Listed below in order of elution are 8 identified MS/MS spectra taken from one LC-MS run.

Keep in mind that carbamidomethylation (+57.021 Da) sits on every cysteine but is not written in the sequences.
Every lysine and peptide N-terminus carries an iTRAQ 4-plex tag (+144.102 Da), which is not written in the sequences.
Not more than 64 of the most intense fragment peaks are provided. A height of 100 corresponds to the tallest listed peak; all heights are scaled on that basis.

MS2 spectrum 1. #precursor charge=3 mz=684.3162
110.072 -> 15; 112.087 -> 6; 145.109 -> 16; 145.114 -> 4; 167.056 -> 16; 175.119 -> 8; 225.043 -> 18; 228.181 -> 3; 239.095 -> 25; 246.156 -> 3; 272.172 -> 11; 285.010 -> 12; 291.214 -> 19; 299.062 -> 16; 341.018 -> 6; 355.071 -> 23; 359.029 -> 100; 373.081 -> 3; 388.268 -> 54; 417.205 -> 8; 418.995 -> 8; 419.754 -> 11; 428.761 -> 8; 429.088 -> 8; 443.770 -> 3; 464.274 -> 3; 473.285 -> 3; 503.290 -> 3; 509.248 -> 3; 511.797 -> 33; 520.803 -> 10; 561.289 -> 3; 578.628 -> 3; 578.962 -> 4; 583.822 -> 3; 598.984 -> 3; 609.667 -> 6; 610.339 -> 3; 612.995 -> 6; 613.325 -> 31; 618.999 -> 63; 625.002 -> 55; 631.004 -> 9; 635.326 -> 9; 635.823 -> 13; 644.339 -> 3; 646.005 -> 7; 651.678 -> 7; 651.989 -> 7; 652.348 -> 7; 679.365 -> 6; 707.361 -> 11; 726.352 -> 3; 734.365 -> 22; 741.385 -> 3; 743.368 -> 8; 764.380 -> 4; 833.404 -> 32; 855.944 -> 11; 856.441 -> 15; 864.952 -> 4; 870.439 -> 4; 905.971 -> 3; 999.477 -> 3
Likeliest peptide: YRNEGS[Phospho]PSPRQS[Phospho]PK, probability 95%
Mods: phosphorylation on S6 and phosphorylation on S12 | Molecular formula: C75[13C]6H133N25[15N]2O31P2 | Precursor error: -0.5 ppm | Share of listed intensity explained: 27% | Bond coverage: 5 of 13 | Measured neutral mass: 2049.927 Da | Residues whose order the peaks leave open: Y1-R2, N3-E4, S6-S12
Matched peaks:
291.21,y1
388.27,y2
464.27,b2
707.36,b4
764.38,b5
419.75,y6-H3PO4++
511.80,y8-H3PO4++
561.29,b3-NH3
833.40,b6-H3PO4
417.21,b6-H3PO4++
509.25,b8-H3PO4++
635.82,b10-H3PO4++
679.37,a4
112.09,imm(R-NH3)
145.11,cleaved tag

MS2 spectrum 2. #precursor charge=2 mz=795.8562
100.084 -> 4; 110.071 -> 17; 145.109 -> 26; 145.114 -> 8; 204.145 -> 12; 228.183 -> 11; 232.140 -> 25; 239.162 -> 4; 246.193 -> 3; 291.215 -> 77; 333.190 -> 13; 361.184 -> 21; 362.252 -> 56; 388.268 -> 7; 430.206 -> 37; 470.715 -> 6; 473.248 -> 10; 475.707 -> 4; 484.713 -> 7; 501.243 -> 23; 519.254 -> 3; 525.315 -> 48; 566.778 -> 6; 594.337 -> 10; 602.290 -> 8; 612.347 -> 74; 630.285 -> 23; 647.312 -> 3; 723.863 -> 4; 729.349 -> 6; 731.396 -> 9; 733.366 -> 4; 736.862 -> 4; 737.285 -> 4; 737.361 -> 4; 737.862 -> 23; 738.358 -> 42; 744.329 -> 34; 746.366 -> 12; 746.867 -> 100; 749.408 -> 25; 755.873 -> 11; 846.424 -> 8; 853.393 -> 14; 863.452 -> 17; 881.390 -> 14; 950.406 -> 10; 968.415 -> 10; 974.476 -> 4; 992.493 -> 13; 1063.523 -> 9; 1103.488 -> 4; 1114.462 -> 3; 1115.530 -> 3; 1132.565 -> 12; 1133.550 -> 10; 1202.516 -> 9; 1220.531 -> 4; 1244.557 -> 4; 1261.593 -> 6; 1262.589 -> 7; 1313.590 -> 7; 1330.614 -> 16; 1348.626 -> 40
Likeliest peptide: SES[Phospho]AENHSYAK, probability 99%
Mods: phosphorylation on S3 | Molecular formula: C58[13C]6H100N17[15N]2O26P | Precursor error: +0.8 ppm | Share of listed intensity explained: 70% | Bond coverage: 10 of 10 | Measured neutral mass: 1589.698 Da | Residues whose order the peaks leave open: none
Matched peaks:
291.22,y1
362.25,y2
525.32,y3
612.35,y4
749.41,y5
863.45,y6
992.49,y7
1063.52,y8
232.14,b1
361.18,b2
594.34,y4-H2O
731.40,y5-H2O
846.42,y6-NH3
974.48,y7-H2O
566.78,y9-H3PO4++
1261.59,y10-H3PO4
430.21,b3-H3PO4
501.24,b4-H3PO4
630.29,b5-H3PO4
744.33,b6-H3PO4
881.39,b7-H3PO4
968.42,b8-H3PO4
484.71,b8-H3PO4++
1202.52,b10-H3PO4
204.15,a1
333.19,a2
746.87,p-H3PO4++
110.07,imm(H)
145.11,cleaved tag
1262.59,y10-H3PO4 isotope

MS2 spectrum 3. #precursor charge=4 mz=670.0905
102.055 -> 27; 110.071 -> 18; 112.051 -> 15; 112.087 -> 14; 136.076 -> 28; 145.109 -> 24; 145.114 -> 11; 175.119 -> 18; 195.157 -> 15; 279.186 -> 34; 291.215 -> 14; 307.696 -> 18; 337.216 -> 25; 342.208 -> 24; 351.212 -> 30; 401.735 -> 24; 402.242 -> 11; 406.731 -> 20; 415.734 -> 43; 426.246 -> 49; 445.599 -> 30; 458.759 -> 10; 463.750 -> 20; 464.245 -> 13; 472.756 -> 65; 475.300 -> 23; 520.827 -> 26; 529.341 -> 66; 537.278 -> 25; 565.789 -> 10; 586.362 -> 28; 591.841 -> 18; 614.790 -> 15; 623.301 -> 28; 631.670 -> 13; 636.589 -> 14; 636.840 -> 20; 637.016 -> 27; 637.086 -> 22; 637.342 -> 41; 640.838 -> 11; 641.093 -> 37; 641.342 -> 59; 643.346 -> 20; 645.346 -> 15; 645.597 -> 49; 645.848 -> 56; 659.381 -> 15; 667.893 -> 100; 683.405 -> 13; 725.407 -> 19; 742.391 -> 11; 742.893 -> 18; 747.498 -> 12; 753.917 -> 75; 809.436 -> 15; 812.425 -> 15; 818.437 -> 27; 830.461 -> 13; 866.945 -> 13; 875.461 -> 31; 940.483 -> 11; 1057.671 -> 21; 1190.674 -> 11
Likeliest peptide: KAS[Phospho]GSENEGDYNPGRKPSK, probability 90% / KASGS[Phospho]ENEGDYNPGRKPSK, probability 5%
The fragments leave the site open.
Mods: phosphorylation on S3 | Molecular formula: C99[13C]12H182N31[15N]4O39P | Precursor error: -1.0 ppm | Share of listed intensity explained: 60% | Bond coverage: 10 of 18 | Measured neutral mass: 2676.333 Da | Residues whose order the peaks leave open: K1-E6, P13-R15, P17-S18
Matched peaks under the best match:
291.22,y1
475.30,y3
747.50,y4
1057.67,y7
529.34,y7++
586.36,y8++
667.89,y9++
445.60,y9+++
725.41,y10++
753.92,y11++
818.44,y12++
875.46,y13++
520.83,y7-NH3++
659.38,y9-NH3++
809.44,y12-H2O++
866.95,y13-NH3++
279.19,b3-H3PO4++
307.70,b4-H3PO4++
351.21,b5-H3PO4++
830.46,b6-H3PO4
415.73,b6-H3PO4++
472.76,b7-H3PO4++
537.28,b8-H3PO4++
565.79,b9-H3PO4++
623.30,b10-H3PO4++
645.60,p-H3PO4++++
102.06,imm(E)
112.09,imm(R-NH3)
136.08,imm(Y)
145.11,cleaved tag
645.85,p-H3PO4++++ isotope

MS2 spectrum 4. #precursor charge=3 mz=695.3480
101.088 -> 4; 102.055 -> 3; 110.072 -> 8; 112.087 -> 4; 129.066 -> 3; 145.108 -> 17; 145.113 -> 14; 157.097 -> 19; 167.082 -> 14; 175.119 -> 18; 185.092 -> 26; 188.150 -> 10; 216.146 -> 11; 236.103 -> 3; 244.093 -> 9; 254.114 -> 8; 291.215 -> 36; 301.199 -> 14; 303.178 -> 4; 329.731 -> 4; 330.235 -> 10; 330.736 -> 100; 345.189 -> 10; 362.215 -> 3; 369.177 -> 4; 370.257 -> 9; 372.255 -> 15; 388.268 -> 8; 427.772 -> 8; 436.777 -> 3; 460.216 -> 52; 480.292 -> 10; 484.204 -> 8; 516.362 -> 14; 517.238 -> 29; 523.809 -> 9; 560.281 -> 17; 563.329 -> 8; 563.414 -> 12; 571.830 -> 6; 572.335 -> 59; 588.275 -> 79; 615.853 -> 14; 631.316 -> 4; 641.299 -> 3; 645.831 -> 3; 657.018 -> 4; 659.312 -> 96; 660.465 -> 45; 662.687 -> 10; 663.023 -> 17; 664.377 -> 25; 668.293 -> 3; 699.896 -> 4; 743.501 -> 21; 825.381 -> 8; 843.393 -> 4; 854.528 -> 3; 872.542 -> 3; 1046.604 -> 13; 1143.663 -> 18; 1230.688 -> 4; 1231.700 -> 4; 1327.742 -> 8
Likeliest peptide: AEDGAAPSPSSET[Phospho]PKK, probability 99%
Mods: phosphorylation on T13 | Molecular formula: C77[13C]9H143N21[15N]3O33P | Precursor error: +1.0 ppm | Share of listed intensity explained: 84% | Bond coverage: 10 of 15 | Measured neutral mass: 2083.022 Da | Residues whose order the peaks leave open: P7-S8, P9-T13
Matched peaks:
291.22,y1
563.41,y2
660.47,y3
330.74,y3++
216.15,b1
345.19,b2
460.22,b3
517.24,b4
588.28,b5
659.31,b6
843.39,b8
743.50,y4-H3PO4
372.26,y4-H3PO4++
872.54,y5-H3PO4
436.78,y5-H3PO4++
480.29,y6-H3PO4++
1046.60,y7-H3PO4
523.81,y7-H3PO4++
1143.66,y8-H3PO4
572.34,y8-H3PO4++
1230.69,y9-H3PO4
615.85,y9-H3PO4++
1327.74,y10-H3PO4
664.38,y10-H3PO4++
699.90,y11-H3PO4++
641.30,b6-H2O
825.38,b8-H2O
188.15,a1
560.28,a5
631.32,a6
662.69,p-H3PO4+++
129.07,int. GA
157.10,int. PS-CO
167.08,int. PS-H2O
185.09,int. PS
244.09,int. DGA
369.18,int. PSPS
370.26,int. PK
102.06,imm(E)
145.11,cleaved tag
663.02,p-H3PO4+++ isotope
1231.70,y9-H3PO4 isotope

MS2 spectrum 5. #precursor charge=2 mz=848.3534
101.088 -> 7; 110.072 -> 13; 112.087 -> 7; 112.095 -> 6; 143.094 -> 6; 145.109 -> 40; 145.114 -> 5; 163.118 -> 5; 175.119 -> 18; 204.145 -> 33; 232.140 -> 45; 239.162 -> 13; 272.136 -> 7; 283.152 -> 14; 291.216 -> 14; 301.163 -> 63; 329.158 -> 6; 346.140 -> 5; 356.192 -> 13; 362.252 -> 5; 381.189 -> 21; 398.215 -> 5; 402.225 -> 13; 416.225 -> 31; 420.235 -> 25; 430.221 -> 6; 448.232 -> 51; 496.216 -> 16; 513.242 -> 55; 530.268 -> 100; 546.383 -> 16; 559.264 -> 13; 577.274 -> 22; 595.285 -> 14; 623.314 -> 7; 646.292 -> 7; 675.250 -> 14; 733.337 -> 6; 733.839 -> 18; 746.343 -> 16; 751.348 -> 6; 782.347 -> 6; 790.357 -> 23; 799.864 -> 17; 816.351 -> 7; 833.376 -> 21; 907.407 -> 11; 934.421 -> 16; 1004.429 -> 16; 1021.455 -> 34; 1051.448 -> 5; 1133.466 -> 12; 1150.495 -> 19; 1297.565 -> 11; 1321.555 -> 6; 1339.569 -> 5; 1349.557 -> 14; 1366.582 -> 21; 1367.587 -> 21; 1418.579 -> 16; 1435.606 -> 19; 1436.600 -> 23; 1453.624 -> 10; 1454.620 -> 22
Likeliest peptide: SS[Phospho]FESTSSEPSGRN, probability 98%
Mods: phosphorylation on S2 | Molecular formula: C62[13C]3H103N19[15N]O31P | Precursor error: +0.9 ppm | Share of listed intensity explained: 57% | Bond coverage: 8 of 13 | Measured neutral mass: 1694.692 Da | Residues whose order the peaks leave open: S8-E9, P10-N14
Matched peaks:
530.27,y5
746.34,y7
833.38,y8
934.42,y9
1021.46,y10
1150.50,y11
1297.57,y12
232.14,b1
675.25,b4
272.14,y2-NH3
329.16,y3-NH3
513.24,y5-NH3
816.35,y8-NH3
1004.43,y10-NH3
1133.47,y11-NH3
1366.58,y13-H3PO4
301.16,b2-H3PO4
448.23,b3-H3PO4
577.27,b4-H3PO4
733.34,b13-H3PO4++
204.15,a1
398.22,int. PSGR
112.09,imm(R-NH3)
145.11,cleaved tag
1367.59,y13-H3PO4 isotope

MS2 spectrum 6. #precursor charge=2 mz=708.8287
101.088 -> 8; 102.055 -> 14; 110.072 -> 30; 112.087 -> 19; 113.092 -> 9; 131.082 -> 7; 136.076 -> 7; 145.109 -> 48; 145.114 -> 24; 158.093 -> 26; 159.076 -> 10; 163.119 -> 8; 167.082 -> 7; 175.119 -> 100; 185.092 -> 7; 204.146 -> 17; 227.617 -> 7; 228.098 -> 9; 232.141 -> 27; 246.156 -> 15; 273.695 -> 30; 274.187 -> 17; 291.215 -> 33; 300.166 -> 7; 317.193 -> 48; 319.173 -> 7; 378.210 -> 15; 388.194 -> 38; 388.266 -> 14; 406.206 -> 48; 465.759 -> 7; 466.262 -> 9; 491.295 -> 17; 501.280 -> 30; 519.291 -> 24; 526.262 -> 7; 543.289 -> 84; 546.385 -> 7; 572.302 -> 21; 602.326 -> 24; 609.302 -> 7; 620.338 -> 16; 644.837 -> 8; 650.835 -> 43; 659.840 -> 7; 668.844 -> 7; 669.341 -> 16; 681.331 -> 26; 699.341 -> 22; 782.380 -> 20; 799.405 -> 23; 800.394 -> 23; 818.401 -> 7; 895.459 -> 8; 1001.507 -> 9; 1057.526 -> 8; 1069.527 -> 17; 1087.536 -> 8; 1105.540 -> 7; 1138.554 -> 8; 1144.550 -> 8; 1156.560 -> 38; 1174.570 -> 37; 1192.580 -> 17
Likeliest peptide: SSSLTSS[Phospho]PEAAR, probability 90% / SSSLTS[Phospho]SPEAAR, probability 5%
The fragments leave the site open.
Mods: phosphorylation on S7 | Molecular formula: C51[13C]3H94N16[15N]O25P | Precursor error: +0.9 ppm | Share of listed intensity explained: 54% | Bond coverage: 9 of 11 | Measured neutral mass: 1415.643 Da | Residues whose order the peaks leave open: S6-S7, P8-E9
Matched peaks under the best match:
175.12,y1
246.16,y2
317.19,y3
543.29,y5
232.14,b1
319.17,b2
406.21,b3
519.29,b4
620.34,b5
158.09,y1-NH3
300.17,y3-NH3
526.26,y5-NH3
699.34,y7-H3PO4
800.39,y8-H3PO4
1087.54,y11-H3PO4
388.19,b3-H2O
501.28,b4-H2O
602.33,b5-H2O
204.15,a1
378.21,a3
491.30,a4
659.84,p-H3PO4++
102.06,imm(E)
112.09,imm(R-NH3)
145.11,cleaved tag

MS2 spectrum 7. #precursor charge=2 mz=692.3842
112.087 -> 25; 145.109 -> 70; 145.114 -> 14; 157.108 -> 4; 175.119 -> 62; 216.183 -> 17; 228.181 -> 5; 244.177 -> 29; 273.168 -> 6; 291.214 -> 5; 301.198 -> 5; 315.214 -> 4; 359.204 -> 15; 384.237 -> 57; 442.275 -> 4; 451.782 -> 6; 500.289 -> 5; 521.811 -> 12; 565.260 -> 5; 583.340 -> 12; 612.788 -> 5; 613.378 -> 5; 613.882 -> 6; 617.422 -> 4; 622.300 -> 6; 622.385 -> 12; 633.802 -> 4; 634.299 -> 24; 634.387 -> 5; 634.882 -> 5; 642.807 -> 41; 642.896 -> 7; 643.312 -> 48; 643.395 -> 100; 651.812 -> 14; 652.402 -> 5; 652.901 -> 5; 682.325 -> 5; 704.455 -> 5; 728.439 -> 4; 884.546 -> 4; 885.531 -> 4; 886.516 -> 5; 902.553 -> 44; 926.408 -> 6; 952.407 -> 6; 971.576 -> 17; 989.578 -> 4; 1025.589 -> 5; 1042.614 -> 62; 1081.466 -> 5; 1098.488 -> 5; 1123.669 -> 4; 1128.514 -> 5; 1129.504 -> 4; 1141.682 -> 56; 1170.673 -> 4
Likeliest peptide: VAS[Phospho]PTSGLKR, probability 99%
Mods: phosphorylation on S3 | Molecular formula: C51[13C]6H103N16[15N]2O19P | Precursor error: +0.9 ppm | Share of listed intensity explained: 58% | Bond coverage: 6 of 9 | Measured neutral mass: 1382.754 Da | Residues whose order the peaks leave open: P4-T5, G7-K9
Matched peaks:
175.12,y1
617.42,y4
704.46,y5
902.55,y7
451.78,y7++
244.18,b1
315.21,b2
157.11,y1-H2O
884.55,y7-H2O
885.53,y7-NH3
971.58,y8-H3PO4
1042.61,y9-H3PO4
521.81,y9-H3PO4++
384.24,b3-H3PO4
216.18,a1
643.40,p-H3PO4++
728.44,int. PTSGLK
112.09,imm(R-NH3)
145.11,cleaved tag

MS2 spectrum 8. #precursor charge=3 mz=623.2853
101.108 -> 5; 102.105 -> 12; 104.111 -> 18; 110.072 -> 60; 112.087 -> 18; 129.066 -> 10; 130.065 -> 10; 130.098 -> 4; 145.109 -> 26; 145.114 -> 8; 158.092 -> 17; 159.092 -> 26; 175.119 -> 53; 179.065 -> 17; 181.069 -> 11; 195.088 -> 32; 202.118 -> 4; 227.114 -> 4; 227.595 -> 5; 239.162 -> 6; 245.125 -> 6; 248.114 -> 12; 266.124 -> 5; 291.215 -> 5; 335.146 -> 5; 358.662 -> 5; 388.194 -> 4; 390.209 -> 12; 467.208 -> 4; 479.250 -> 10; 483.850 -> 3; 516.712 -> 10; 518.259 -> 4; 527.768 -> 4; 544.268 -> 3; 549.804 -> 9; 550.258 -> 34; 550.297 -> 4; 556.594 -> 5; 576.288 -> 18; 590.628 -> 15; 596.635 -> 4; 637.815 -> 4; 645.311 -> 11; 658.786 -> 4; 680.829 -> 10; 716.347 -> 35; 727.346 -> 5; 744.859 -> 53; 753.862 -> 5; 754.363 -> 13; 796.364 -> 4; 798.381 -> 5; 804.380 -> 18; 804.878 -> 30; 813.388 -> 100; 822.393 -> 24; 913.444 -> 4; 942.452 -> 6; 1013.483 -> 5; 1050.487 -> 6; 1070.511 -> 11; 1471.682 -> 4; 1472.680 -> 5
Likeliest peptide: HGASWGASRAS[Phospho]WGASR, probability 95%
Mods: phosphorylation on S11 | Molecular formula: C74[13C]3H115N27[15N]O25P | Precursor error: -3.0 ppm | Share of listed intensity explained: 43% | Bond coverage: 4 of 15 | Measured neutral mass: 1866.834 Da | Residues whose order the peaks leave open: H1-R9, A10-S11, G13-S15
Matched peaks:
175.12,y1
390.21,y4
576.29,y5
527.77,b9++
158.09,y1-NH3
245.13,y2-NH3
645.31,y6-H3PO4
716.35,y7-H3PO4
544.27,y11-H3PO4++
680.83,y13-H3PO4++
744.86,y15-H3PO4++
479.25,b4-H2O
798.38,b15-H3PO4++
590.63,p-H3PO4+++
110.07,imm(H)
112.09,imm(R-NH3)
159.09,imm(W)
145.11,cleaved tag

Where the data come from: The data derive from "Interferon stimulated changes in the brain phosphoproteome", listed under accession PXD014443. Taxonomy: Mus musculus. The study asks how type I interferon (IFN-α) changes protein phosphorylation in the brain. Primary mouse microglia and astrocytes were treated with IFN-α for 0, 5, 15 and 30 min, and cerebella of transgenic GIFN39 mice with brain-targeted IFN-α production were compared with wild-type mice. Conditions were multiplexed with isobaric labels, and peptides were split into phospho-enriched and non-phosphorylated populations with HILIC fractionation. The sample: material: primary astrocytes; extract: singly phosphorylated peptides; fraction: 2. Peptides were generated by digestion with trypsin. The mass spectrometer used for acquisition was Q Exactive.